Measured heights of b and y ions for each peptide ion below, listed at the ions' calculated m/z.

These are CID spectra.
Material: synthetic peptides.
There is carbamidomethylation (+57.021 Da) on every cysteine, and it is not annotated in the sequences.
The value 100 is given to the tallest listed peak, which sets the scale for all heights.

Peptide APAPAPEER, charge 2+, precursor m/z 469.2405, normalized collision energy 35
169.097	24	b2
175.119	3	y1
240.134	32	b3
265.632	1	y4++
301.151	3	y5++
304.162	3	y2
337.187	2	b4
349.677	35	y6++
385.196	57	y7++
408.224	7	b5
433.722	35	y8++
505.277	1	b6
530.257	21	y4
601.294	9	y5
634.320	2	b7
698.347	100	y6
763.362	5	b8
769.384	30	y7
866.437	1	y8

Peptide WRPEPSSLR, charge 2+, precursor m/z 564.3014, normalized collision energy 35
175.119	5	y1
280.164	1	y5++
285.145	1	b4++
288.203	1	y2
333.672	1	b5++
343.188	35	b2
375.235	1	y3
377.188	1	b6++
393.211	2	y7++
420.704	1	b7++
440.240	1	b3
471.262	2	y8++
559.320	33	y5
569.283	8	b4
666.336	1	b5
688.362	1	y6
753.368	3	b6
785.415	100	y7
840.400	6	b7
941.516	1	y8
953.484	12	b8

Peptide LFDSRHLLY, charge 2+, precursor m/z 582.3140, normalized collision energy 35
182.081	1	y1
261.160	2	b2
295.165	7	y2
310.164	1	b5++
351.208	1	y5++
376.187	2	b3
378.693	4	b6++
394.724	1	y6++
408.249	1	y3
435.235	40	b7++
452.238	5	y7++
463.219	1	b4
491.777	100	b8++
525.772	8	y8++
545.308	2	y4
619.320	3	b5
701.409	1	y5
756.379	10	b6
788.441	6	y6
869.463	19	b7
903.468	12	y7
982.547	2	b8
1050.537	1	y8

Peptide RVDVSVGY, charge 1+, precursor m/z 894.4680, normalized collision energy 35
256.177	3	b2
338.171	1	y3
371.204	100	b3
425.203	3	y4
470.272	31	b4
524.271	1	y5
557.304	14	b5
639.298	12	y6
656.373	22	b6
713.394	36	b7
738.367	1	y7

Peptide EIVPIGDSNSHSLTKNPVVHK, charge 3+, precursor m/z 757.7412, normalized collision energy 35
243.134	2	b2
284.172	1	y2
290.184	1	y5++
342.202	3	b3
347.206	1	y6++
383.240	1	y3
411.253	1	y7++
439.255	1	b4
482.309	1	y4
518.319	1	y9++
552.339	1	b5
575.280	1	b11++
579.361	2	y5
609.361	1	b6
618.796	1	b12++
630.365	1	y11++
673.881	1	y12++
675.338	1	b13++
693.404	3	y6
724.388	2	b7
725.862	5	b14++
730.902	2	y13++
774.418	3	y14++
789.910	1	b15++
811.420	1	b8
821.499	1	y7
831.932	3	y15++
846.931	1	b16++
860.442	16	y16++
895.458	1	b17++
916.984	3	y17++
922.547	1	y8
925.463	1	b9
944.992	2	b18++
965.511	100	y18++
994.526	1	b19++
1012.495	1	b10
1035.631	1	y9
1063.055	1	b20++
1071.587	1	y20++
1122.663	1	y10
1236.585	1	b12
1259.722	1	y11
1346.754	1	y12
1349.670	1	b13
1450.717	1	b14
1547.829	1	y14